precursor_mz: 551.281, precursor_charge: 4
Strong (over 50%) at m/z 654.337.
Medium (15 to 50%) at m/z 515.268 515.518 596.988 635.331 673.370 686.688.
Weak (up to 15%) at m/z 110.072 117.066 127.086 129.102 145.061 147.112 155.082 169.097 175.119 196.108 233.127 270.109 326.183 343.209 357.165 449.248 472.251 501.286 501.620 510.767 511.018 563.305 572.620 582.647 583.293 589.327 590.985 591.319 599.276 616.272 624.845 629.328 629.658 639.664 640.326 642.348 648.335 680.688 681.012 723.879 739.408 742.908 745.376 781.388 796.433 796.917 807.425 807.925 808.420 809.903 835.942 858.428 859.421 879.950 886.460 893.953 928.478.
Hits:
1. GSPGDTGERPAGPARGPGLEPAR, probability 0.99
PTMs: none
Calculated monoisotopic mass: 2201.0937 Da
Intensity explained: 80%
Observed mass: 2201.095 Da
Order not fixed by the main ion series: G1-S2, G7-E8, G12-R15, P17-L19, P21-A22
Fragment assignments: y1 +R = 175.119, y3 +PA = 343.209, y4 +E = 472.251, y7 +PGL = 739.408, y8 +G = 796.433, y12++ = 589.327, y13++ +A = 624.845, y14++ +P = 673.370, y14+++ = 449.248, y15+++ +R = 501.286, y17+++ +GE = 563.305, y18+++ +T = 596.988, y19+++ +D = 635.331, y20+++ +G = 654.337, y21+++ +P = 686.688, y21++++ = 515.268, b2 +GS = 145.061, y3-NH3 = 326.183, y15-NH3++ = 742.908, y16-NH3++ = 807.425, y17-NH3++ = 835.942, y18-NH3++ = 886.460, a2 = 117.066, internal PG-CO = 127.086, internal PG = 155.082, internal PA = 169.097, internal PGD = 270.109, y15+++ M+1 = 501.620, y21++++ M+1 = 515.518, y16-NH3++ M+1 = 807.925, y16-NH3++ M+2 = 808.420

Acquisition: Recorded for this sample: run type: standard. Fragmented by HCD. The sample consists of synthetic peptides.